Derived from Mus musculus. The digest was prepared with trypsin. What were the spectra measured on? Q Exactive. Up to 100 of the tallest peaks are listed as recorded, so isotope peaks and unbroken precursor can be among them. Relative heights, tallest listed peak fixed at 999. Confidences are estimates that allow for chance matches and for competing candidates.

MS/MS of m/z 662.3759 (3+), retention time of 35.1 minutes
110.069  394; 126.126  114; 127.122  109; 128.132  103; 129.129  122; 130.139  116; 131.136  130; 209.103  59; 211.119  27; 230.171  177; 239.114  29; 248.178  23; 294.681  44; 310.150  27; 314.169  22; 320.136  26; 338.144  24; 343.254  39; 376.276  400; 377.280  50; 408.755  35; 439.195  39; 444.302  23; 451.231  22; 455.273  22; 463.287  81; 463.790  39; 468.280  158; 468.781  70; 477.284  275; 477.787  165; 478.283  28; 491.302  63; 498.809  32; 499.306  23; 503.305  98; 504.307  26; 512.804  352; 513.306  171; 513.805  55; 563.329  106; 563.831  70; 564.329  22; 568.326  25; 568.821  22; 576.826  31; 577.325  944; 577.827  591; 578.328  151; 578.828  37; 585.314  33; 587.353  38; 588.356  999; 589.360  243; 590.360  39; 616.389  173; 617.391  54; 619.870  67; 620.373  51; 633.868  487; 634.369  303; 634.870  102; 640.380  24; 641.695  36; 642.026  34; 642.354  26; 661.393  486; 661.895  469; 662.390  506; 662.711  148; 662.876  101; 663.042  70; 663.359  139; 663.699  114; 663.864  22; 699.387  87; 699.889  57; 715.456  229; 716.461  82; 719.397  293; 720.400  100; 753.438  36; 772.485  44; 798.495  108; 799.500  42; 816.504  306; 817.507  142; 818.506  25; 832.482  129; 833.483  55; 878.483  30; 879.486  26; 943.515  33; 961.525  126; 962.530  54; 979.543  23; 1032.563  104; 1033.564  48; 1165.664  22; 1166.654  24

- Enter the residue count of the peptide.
  It has 14 residues.

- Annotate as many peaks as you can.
  376.276 = y1 +K[TMT6plex]; 491.302 = y2 +D; 588.356 = y3 +P; 294.681 = y3++; 719.397 = y4 +M; 832.482 = y5 +L; 961.525 = y6 +E; 1032.563 = y7 +A; 585.314 = y8++ +H; 503.305 = b3 +[TMT6plex]-SSV; 616.389 = b4 +L; 715.456 = b5 +V; 816.504 = b6 +T; 477.284 = b7++ +H; 512.804 = b8++ +A; 577.325 = b9++ +E; 633.868 = b10++ +L; 699.387 = b11++ +M; 943.515 = y6-H2O; 798.495 = b6-H2O; 468.280 = b7-H2O++; 568.326 = b9-H2O++; 209.103 = internal-HA; 211.119 = internal-TH-CO; 239.114 = internal-TH; 310.150 = internal-THA; 314.169 = internal-AEL; 320.136 = internal-HAE-H2O; 338.144 = internal-HAE; 439.195 = internal-THAE; 451.231 = internal-HAEL; 110.069 = H immonium; 230.171 = intact tag; 126.126 = reporter; 127.122 = reporter; 128.132 = reporter; 129.129 = reporter; 130.139 = reporter; 131.136 = reporter; 377.280 = y1 isotope; 468.781 = b7-H2O++ isotope; 477.787 = b7++ isotope; 504.307 = b3 isotope; 513.306 = b8++ isotope; 513.805 = b8++ 2nd isotope; 577.827 = b9++ isotope; 578.328 = b9++ 2nd isotope; 578.828 = b9++ 3rd isotope; 589.360 = y3 isotope; 590.360 = y3 2nd isotope; 617.391 = b4 isotope; 634.369 = b10++ isotope; 634.870 = b10++ 2nd isotope; 699.889 = b11++ isotope; 716.461 = b5 isotope; 720.400 = y4 isotope; 799.500 = b6-H2O isotope; 817.507 = b6 isotope; 818.506 = b6 2nd isotope; 833.483 = y5 isotope; 962.530 = y6 isotope; 1033.564 = y7 isotope

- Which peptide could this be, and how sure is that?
  [TMT6plex]-SSVLVTHAELMPDK[TMT6plex] (near certain, 99%)

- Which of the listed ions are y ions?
  y1, y2, y3, y4, y5, y6, y7 and y8.

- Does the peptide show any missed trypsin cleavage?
  Zero missed sites.

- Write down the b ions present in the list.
  b3, b4, b5, b6, b7, b8, b9, b10 and b11.

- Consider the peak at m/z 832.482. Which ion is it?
  That peak, m/z 832.482, is y5: the last 5 residues (LMPDK), charge 1+.